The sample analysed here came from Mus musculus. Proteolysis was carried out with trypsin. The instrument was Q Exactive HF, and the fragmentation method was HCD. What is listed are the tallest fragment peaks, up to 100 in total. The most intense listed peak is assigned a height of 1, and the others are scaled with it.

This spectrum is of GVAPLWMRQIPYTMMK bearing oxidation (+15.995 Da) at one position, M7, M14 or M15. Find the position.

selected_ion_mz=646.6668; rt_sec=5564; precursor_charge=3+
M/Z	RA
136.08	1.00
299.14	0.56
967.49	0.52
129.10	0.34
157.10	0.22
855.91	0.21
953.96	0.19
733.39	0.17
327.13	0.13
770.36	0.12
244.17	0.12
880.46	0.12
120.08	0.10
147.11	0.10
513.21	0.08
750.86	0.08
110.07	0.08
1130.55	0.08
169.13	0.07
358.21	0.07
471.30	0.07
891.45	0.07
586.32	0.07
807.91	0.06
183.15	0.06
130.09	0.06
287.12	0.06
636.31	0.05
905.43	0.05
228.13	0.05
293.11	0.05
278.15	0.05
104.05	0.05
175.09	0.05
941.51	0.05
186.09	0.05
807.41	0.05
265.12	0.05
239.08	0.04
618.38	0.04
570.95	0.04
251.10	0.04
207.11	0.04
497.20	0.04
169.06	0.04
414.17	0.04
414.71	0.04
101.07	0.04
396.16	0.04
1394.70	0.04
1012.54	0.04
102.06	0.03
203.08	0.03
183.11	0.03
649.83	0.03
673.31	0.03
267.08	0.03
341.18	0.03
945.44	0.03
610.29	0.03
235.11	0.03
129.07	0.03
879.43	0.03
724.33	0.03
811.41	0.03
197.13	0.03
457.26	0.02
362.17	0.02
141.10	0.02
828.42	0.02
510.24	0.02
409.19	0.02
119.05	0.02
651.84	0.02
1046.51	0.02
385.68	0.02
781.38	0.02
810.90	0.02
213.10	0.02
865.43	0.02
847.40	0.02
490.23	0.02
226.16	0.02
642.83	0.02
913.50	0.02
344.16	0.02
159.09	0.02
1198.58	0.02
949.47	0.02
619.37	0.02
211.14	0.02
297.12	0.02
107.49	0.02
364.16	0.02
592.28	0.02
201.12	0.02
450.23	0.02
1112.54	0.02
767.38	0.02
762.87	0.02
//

For y3 at 409.19, y4 at 510.24 and y6 at 770.36, M7 gives a match and placement on M14 gives none. What is seen for y2 at 278.15, y4 at 510.24 and y6 at 770.36 fits M7 and does not fit M15. GVAPLWM(ox)RQIPYTMMK, with M7 as the site.

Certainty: 0.98
Labelled peaks: Q immonium = 101.07, M immonium = 104.05, a2 = 129.10, y1-NH3 = 130.09, Y immonium = 136.08, y1 = 147.11, b2 = 157.10, W immonium = 159.09, b3 = 228.13, y2 = 278.15, internal-PYT-H2O = 344.16, internal-PYT = 362.17, y6++ = 385.68, internal-YTM = 396.16, y3 = 409.19, y4 = 510.24, y13+++ = 570.95, y11++ = 750.86, y6 = 770.36, y12++ = 807.41, y12++ iso1 = 807.91, internal-PLWM(ox)RQ = 828.42, y7-H2O = 865.43, y14++ = 891.45
Another precursor seems to contribute: YYSFFDLNPK (2+), giving y2 = 244.17, b2 = 327.13, y3 = 358.21, b3 = 414.17, y5 = 586.32, y6 = 733.39, y7 = 880.46, y8 = 967.49, y9 = 1130.55